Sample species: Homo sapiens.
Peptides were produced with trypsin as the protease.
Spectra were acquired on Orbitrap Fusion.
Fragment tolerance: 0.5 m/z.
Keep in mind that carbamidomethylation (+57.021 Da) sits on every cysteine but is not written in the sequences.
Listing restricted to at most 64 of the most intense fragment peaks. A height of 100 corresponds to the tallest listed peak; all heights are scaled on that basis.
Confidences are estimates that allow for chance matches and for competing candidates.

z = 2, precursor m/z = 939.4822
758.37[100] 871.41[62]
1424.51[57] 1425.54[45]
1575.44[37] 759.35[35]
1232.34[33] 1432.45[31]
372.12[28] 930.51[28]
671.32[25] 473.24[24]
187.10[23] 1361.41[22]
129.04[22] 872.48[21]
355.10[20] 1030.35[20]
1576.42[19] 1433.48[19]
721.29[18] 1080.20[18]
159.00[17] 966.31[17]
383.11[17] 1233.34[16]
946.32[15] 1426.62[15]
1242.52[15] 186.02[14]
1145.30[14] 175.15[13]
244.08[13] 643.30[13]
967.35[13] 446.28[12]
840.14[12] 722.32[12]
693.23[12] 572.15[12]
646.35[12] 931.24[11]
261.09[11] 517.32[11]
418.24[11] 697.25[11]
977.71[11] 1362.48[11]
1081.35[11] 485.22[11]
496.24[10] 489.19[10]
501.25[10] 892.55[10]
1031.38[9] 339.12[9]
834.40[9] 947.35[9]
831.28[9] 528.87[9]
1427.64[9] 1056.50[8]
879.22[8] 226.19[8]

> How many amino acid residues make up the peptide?
Number of residues: 17.

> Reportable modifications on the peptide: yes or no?
Nope.

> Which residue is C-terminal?
Arginine, symbol R.

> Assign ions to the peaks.
a5 at 489.19; y5 at 572.15; y6 at 643.30; b8-NH3 at 831.28; precursor-H2O 2+ at 930.51; y9 at 1030.35; y9 isotope at 1031.38; y10 at 1145.30; y11 at 1232.34; y11 isotope at 1233.34; y12 at 1361.41; y12 isotope at 1362.48; y13 at 1432.45; y13 isotope at 1433.48

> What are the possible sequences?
{"KFAVAESDCNLAVALNR": "99%"}

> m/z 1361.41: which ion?
The ion y12 gives the peak at m/z 1361.41; it corresponds to the last 12 residues (ESDCNLAVALNR), charge 1+.